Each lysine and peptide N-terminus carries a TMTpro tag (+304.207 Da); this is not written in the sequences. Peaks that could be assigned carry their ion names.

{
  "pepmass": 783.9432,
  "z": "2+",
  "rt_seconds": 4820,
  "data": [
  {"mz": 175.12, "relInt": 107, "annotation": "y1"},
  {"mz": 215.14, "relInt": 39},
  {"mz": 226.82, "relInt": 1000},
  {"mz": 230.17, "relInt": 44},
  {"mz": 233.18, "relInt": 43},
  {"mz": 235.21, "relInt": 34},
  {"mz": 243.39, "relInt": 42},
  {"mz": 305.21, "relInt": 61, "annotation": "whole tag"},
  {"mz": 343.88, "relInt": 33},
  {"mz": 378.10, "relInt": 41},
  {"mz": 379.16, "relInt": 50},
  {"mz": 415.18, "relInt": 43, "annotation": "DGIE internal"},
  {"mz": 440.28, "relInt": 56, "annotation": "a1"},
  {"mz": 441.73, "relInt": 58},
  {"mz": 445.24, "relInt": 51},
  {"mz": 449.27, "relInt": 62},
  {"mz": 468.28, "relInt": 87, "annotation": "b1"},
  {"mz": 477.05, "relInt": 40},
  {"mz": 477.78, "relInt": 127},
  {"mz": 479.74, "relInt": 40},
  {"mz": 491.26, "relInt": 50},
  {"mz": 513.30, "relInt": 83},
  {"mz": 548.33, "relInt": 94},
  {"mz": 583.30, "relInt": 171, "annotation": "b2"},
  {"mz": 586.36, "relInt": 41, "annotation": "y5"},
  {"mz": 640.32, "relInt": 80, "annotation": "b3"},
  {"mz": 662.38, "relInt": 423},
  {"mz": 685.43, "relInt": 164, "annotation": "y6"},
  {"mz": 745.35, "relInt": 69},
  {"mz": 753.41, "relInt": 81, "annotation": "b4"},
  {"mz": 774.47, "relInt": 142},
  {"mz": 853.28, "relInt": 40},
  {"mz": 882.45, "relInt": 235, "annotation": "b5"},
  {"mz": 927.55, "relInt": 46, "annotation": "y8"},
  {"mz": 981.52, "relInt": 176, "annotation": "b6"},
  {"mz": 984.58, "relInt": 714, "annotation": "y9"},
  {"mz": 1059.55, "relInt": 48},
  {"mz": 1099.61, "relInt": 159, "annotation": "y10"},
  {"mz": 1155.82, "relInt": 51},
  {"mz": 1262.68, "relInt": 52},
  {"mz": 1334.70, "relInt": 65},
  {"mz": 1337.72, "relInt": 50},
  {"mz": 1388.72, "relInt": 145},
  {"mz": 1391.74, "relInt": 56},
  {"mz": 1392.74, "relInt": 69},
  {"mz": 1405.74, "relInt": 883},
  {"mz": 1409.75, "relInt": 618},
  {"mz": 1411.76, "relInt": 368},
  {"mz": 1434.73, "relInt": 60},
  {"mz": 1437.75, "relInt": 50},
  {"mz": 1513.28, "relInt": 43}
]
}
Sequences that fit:
1) YDGIEVLNLAR (confident, 99%)
Modifications: only the fixed ones | Matched intensity: 30% | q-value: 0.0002 | Protein: Nitrogen assimilation regulatory protein NtrX (ntrX, Q6MIW1) | Neutral mass: 1565.872 Da | Order not shown by the fragments: L7-A10

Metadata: The sample is from Bdellovibrio bacteriovorus HD100. Recorded for this sample: strain: HD100 and K-12 MG1655; material: cell pellet; genotype: wild type; medium: Ca/HEPES buffer. Enzyme: trypsin. Acquisition was done on Orbitrap Fusion Lumos.